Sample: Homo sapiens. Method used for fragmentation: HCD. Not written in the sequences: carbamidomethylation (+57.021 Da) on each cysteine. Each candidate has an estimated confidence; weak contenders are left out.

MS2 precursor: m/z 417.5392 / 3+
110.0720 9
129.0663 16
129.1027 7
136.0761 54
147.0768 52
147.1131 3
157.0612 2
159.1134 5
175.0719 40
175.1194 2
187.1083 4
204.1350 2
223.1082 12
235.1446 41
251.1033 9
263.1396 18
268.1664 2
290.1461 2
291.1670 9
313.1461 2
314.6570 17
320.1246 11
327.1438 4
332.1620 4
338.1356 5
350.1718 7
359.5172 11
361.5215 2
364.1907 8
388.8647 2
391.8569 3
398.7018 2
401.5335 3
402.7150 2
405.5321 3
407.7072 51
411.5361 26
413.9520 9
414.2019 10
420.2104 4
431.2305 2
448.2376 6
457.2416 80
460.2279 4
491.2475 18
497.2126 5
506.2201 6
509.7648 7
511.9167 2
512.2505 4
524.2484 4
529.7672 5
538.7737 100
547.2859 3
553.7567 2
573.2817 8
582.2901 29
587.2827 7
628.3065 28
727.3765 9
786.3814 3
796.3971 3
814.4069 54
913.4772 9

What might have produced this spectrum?
SSYVSVHAESGK - 0.99

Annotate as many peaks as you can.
{"110.0720": "imm(H)", "129.1027": "y1-H2O", "136.0761": "imm(Y)", "147.0768": "a2", "147.1131": "y1", "157.0612": "b2-H2O", "175.0719": "b2", "187.1083": "y2-NH3", "204.1350": "y2", "223.1082": "SY-CO internal", "235.1446": "YV-CO internal", "251.1033": "SY internal", "263.1396": "YV internal", "291.1670": "y3", "314.6570": "y6++", "320.1246": "b3-H2O", "332.1620": "SYV-H2O internal", "338.1356": "b3", "350.1718": "SYV internal", "359.5172": "y10+++", "364.1907": "y7++", "398.7018": "y8-H2O++", "407.7072": "y8++", "411.5361": "p-H2O+++", "420.2104": "y4", "448.2376": "y9-H2O++", "457.2416": "y9++", "491.2475": "y5", "529.7672": "y10-H2O++", "538.7737": "y10++", "573.2817": "y11-H2O++", "582.2901": "y11++", "628.3065": "y6", "727.3765": "y7", "796.3971": "y8-H2O", "814.4069": "y8", "913.4772": "y9"}